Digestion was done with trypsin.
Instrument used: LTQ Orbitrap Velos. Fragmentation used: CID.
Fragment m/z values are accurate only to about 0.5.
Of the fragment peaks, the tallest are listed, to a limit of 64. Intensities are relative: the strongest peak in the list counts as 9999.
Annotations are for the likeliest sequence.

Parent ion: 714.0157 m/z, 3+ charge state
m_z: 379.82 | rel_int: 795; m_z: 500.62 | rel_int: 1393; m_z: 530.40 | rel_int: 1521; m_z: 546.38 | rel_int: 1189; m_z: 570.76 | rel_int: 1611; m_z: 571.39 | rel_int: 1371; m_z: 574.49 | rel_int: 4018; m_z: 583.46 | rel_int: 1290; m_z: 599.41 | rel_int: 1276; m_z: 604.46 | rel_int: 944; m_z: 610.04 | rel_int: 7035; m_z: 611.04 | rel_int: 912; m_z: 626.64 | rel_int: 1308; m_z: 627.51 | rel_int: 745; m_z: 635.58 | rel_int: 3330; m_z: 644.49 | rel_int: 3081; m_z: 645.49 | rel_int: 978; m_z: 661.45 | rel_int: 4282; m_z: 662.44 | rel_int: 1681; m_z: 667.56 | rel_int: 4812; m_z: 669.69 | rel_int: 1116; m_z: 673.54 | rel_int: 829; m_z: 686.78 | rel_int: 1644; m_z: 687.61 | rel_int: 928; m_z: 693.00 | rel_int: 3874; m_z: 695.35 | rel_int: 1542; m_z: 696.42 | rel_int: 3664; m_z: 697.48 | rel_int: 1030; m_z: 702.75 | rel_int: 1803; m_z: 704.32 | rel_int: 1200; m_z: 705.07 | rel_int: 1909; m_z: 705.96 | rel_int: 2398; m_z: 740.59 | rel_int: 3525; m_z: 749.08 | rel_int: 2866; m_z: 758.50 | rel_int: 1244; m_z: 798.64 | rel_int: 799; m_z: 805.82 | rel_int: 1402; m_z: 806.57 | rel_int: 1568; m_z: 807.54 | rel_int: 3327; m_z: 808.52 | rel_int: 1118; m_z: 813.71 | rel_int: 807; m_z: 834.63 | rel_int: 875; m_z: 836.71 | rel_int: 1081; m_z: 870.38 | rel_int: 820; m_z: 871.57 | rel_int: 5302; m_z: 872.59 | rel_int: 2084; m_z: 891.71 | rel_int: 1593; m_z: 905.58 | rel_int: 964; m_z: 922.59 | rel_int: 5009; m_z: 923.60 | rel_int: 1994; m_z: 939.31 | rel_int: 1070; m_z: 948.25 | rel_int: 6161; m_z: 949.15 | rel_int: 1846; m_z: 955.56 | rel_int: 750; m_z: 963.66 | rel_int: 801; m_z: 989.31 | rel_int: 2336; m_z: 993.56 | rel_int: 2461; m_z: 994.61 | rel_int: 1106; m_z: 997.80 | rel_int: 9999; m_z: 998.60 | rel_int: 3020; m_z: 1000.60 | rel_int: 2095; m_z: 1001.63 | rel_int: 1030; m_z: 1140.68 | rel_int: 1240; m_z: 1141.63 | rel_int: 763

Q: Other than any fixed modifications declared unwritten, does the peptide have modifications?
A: Yes, modified as follows: oxidation on M9.

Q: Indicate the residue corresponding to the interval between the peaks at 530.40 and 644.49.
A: The residue matching the gap of 114.09 is asparagine (N), residue mass 114.04.

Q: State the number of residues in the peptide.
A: It has 18 residues.

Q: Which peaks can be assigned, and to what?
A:
379.82,b6++
530.40,y5
546.38,b4
570.76,y10++
574.49,b9++
610.04,b10++
635.58,y11++
644.49,y6
645.49,y6 M+1
661.45,b5
662.44,b5 M+1
667.56,b11++
740.59,y13++
749.08,b12++
758.50,b6
807.54,y7
808.52,y7 M+1
834.63,b14++
871.57,b7
872.59,b7 M+1
891.71,b15++
922.59,y8
923.60,y8 M+1
948.25,b16++
993.56,y9
994.61,y9 M+1
997.80,b17++
1000.60,b8
1001.63,b8 M+1
1140.68,y10
1141.63,y10 M+1

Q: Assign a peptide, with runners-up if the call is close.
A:
1. REFLDPIEM[+15.9949]ADYNGNLVK - 99%

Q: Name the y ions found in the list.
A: y5, y6, y7, y8, y9, y10, y11 and y13.

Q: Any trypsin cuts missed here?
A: Uncut after R1; total 1.

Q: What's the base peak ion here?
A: It is b17++ at m/z 997.80: the first 17 residues (REFLDPIEMADYNGNLV), charge 2+.